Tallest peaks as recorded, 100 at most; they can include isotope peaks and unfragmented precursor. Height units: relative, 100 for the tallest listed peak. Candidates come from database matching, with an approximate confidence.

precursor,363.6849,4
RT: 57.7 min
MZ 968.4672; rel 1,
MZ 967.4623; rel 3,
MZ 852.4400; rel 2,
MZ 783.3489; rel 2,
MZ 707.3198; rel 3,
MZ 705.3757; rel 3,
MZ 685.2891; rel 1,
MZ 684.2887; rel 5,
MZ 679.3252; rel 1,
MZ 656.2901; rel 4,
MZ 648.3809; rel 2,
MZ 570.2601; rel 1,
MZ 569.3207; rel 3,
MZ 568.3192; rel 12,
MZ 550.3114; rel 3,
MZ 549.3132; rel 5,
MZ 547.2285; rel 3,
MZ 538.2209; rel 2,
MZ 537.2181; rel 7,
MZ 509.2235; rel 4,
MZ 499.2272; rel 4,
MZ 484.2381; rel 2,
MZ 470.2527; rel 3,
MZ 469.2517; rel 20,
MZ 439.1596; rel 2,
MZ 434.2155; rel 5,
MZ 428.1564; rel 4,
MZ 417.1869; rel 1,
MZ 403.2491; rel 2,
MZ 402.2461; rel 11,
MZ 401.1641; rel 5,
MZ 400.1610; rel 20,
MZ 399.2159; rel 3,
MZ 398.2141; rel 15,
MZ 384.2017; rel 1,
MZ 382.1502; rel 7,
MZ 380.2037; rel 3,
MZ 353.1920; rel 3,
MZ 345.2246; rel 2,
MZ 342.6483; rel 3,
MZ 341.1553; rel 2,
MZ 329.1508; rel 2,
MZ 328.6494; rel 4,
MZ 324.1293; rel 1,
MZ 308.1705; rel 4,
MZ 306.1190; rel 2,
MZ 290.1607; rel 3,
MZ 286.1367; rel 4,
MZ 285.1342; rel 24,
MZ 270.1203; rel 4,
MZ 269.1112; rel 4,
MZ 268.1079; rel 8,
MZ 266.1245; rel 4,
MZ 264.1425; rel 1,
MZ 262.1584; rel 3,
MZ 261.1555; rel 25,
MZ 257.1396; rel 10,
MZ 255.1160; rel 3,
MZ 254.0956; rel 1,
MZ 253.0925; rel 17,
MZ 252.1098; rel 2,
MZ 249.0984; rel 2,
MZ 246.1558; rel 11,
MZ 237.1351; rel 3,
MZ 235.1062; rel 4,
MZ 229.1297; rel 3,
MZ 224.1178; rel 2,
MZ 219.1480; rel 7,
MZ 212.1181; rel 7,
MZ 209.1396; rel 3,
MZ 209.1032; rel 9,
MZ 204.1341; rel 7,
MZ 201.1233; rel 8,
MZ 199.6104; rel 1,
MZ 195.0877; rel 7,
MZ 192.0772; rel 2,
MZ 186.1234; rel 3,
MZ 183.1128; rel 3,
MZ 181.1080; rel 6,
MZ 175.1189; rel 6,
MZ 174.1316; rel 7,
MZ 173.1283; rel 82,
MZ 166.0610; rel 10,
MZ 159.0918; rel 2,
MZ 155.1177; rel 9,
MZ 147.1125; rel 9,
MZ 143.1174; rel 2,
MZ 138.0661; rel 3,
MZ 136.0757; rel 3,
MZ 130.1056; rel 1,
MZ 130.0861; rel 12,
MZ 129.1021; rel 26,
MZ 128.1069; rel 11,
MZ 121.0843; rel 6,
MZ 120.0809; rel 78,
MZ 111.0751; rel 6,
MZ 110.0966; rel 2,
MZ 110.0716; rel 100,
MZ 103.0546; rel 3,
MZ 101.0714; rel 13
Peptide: TVFHDFHVAHGGK
ID confidence: secure
Mods: none
Molecular formula: C67H94N20O17
Calculated mass: 1450.7106 Da
Precursor mass error: -0.1 ppm
Explained intensity: 74%
Bond coverage: 10 of 12
Precursor neutral mass: 1450.710 Da
Order not shown by the fragments: T1-V2, F3-H4
Annotated peaks:
* 147.1125 = y1
* 204.1341 = y2
* 261.1555 = y3
* 398.2141 = y4
* 199.6104 = y4 2+
* 469.2517 = y5
* 568.3192 = y6
* 705.3757 = y7
* 353.1920 = y7 2+
* 852.4400 = y8
* 484.2381 = y9 2+
* 201.1233 = b2
* 129.1021 = y1-H2O
* 130.0861 = y1-NH3
* 186.1234 = y2-H2O
* 380.2037 = y4-H2O
* 183.1128 = b2-H2O
* 173.1283 = a2
* 181.1080 = internal AH-CO
* 195.0877 = internal HG
* 209.1032 = internal AH
* 209.1396 = internal HV-CO
* 237.1351 = internal HV
* 252.1098 = internal HGG
* 253.0925 = internal HD
* 257.1396 = internal FH-CO
* 266.1245 = internal AHG
* 285.1342 = internal FH
* 308.1705 = internal HVA
* 384.2017 = internal VFH
* 400.1610 = internal FHD
* 499.2272 = internal VFHD
* 537.2181 = internal HDFH
* 547.2285 = internal FHDF
* 110.0716 = imm. H
* 120.0809 = imm. F
* 111.0751 = imm. H M+1
* 121.0843 = imm. F M+1
* 130.1056 = y1-H2O M+1
* 174.1316 = a2 M+1
* 254.0956 = internal HD M+1
* 262.1584 = y3 M+1
* 286.1367 = internal FH M+1
* 399.2159 = y4 M+1
* 401.1641 = internal FHD M+1
* 470.2527 = y5 M+1
* 538.2209 = internal HDFH M+1
* 569.3207 = y6 M+1

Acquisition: Sample source (organism): Glycine max. Sample conditions: material: leaf; setting: growth chamber, vermiculite; time: 28 days after planting. Digestion enzyme: trypsin. Spectrometer: Q Exactive HF.